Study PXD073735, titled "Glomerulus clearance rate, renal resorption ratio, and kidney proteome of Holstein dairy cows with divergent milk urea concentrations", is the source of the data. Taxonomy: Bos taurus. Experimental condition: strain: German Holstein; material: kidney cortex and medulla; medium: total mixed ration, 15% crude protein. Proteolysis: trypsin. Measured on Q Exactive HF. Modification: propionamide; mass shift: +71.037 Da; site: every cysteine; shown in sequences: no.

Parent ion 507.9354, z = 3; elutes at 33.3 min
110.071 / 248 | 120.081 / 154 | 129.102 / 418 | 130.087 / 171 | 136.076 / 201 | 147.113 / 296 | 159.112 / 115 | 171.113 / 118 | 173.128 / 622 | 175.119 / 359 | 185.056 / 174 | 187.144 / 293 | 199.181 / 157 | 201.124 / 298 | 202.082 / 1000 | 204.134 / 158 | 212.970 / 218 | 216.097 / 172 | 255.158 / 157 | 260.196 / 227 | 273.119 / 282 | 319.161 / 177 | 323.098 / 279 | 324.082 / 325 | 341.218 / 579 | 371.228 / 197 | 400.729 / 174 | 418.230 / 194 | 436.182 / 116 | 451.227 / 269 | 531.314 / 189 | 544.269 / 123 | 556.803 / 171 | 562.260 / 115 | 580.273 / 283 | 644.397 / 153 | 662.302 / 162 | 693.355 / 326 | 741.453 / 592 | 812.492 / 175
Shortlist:
1. SLSQQPGSEVPAPPK (90%)
Modifications: none
Molecular formula: C66H108N18O23
Precursor error: +0.6 ppm
Cleavages seen: 5 of 14
Protein's organism: Bos taurus
What each peak is: 129.102 (y1-H2O) | 130.087 (y1-NH3) | 147.113 (y1) | 171.113 (y3 2+) | 173.128 (a2) | 201.124 (b2) | 255.158 (y5 2+) | 341.218 (y3) | 544.269 (b5)
Looks chimeric with: SNAPILVDGK (2+, m/z 507.28): 202.082 (b2) | 204.134 (y2) | 273.119 (b3) | 319.161 (y3) | 418.230 (y4) | 531.314 (y5) | 644.397 (y6) | 741.453 (y7) | 812.492 (y8)